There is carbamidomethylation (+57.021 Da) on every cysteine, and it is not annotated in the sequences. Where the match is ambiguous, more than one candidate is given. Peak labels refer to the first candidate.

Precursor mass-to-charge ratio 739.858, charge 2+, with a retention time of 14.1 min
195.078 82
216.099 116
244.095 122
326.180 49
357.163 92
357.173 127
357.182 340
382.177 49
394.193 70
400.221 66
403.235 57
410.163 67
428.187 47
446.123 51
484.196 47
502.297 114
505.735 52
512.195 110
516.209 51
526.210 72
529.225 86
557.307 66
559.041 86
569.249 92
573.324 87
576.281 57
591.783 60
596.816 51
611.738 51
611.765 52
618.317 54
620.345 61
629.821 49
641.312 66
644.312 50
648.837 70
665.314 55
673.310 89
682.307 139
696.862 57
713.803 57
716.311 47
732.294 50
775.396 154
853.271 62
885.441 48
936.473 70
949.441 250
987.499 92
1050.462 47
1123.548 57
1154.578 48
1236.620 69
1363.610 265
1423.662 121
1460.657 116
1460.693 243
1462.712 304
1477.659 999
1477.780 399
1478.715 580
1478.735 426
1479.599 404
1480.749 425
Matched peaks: {"y4": 403.235, "y5": 502.297, "y9": 936.473, "y12++": 618.317, "b2": 244.095, "b3": 357.173, "b5-NH3": 526.210, "a2": 216.099, "precursor": 1478.715}
Best match: NELGESEFAVQGAK (probable, 90%)
Modified residues: none
Formula: C63H99N17O24
Matched intensity: 15%
Bonds covered: 5 of 13
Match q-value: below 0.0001
Source protein: HlyD family efflux transporter periplasmic adaptor subunit (Amuc_0694, B2UPZ6)
Location: 185-198
Organism: Akkermansia muciniphila
Measured neutral mass: 1477.701 Da

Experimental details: Biological source: Akkermansia muciniphila ATCC BAA-835. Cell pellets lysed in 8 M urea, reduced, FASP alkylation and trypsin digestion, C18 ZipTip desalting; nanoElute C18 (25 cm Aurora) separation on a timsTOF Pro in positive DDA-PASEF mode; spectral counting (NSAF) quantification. Recorded for this sample: strain: ATCC BAA-835; treatment: monoculture; medium: BHI base medium; material: cell pellet; time: 24 h. For digestion, trypsin was used. Mass spectrometer: timsTOF Pro.